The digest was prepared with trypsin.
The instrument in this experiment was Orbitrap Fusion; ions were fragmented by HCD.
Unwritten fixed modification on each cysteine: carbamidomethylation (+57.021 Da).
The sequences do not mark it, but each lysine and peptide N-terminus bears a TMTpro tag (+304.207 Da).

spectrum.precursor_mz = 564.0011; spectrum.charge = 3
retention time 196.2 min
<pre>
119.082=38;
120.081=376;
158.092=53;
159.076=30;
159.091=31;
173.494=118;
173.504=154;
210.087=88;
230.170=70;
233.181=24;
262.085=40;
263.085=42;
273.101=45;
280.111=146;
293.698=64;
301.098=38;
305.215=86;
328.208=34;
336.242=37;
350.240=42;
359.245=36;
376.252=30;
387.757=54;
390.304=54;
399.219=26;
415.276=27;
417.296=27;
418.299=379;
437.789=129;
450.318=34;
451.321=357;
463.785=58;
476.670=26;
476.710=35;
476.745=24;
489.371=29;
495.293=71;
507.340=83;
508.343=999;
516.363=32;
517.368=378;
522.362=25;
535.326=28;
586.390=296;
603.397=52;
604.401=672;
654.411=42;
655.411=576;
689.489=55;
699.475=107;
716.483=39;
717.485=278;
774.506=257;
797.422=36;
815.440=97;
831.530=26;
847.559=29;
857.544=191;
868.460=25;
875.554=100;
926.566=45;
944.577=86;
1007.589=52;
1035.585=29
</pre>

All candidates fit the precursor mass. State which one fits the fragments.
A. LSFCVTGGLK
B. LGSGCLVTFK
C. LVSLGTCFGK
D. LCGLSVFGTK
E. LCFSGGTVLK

C, sequence LVSLGTCFGK. Matched b and y ions stand at 2 for A, 2 for B, 12 for C, 2 for D and 2 for E.

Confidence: 99%
Explained peaks: 120.081 is imm. F, 159.076 is internal GT, 262.085 is internal TC, 305.215 is intact tag, 328.208 is y3++, 390.304 is a1+, 418.299 is b1+, 451.321 is y1+, 489.371 is a2+, 508.343 is y2+, 517.368 is b2+, 586.390 is b3-H2O+, 604.401 is b3+, 655.411 is y3+, 689.489 is a4+, 699.475 is b4-H2O+, 717.485 is b4+, 774.506 is b5+, 815.440 is y4+, 847.559 is a6+, 857.544 is b6-H2O+, 875.554 is b6+, 1007.589 is a7+, 1035.585 is b7+